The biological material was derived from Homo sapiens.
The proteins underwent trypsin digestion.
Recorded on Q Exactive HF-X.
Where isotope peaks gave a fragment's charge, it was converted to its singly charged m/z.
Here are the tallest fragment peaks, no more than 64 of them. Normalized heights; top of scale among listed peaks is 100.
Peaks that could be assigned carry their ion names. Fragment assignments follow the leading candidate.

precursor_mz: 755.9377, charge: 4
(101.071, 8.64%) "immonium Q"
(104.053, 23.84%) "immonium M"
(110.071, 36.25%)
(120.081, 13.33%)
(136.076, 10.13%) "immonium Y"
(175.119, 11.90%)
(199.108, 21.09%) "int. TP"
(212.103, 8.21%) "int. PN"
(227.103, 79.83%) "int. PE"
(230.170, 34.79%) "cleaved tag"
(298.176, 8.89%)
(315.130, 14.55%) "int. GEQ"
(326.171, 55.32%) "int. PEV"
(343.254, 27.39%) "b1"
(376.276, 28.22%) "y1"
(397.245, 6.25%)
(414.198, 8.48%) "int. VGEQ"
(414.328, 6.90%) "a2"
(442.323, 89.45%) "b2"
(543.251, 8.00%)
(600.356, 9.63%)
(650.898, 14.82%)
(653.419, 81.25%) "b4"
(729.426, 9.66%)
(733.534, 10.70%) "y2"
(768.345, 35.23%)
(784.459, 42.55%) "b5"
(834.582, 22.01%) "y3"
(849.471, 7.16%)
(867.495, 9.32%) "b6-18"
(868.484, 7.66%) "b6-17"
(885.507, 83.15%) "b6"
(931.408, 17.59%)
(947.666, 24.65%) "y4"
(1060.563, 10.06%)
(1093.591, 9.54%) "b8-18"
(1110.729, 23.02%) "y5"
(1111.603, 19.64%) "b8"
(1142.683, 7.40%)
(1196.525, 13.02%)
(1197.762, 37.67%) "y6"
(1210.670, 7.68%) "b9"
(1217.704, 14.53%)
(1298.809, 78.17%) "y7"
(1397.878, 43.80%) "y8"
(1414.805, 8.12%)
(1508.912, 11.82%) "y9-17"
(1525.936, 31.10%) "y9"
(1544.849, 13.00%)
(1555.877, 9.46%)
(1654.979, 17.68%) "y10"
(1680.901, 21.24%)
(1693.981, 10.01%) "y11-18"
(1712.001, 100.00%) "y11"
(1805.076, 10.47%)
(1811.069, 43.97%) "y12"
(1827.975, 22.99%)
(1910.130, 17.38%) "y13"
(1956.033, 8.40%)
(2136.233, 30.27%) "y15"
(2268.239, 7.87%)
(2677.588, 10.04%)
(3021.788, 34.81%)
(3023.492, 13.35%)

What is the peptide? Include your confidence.
(tmt)-LVPNMTPEVVGEQVTSYLTK(tmt)K(tmt) 0.99

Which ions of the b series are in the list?
b1, b2, b4, b5, b6, b8 and b9.

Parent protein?
Cytosolic non-specific dipeptidase (CNDP2, Q96KP4), residues 344 to 364.

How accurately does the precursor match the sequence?
The deviation from the calculated m/z of 755.9382 is -0.6 ppm.

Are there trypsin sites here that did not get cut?
Cleavage did not occur after K20; the total is 1.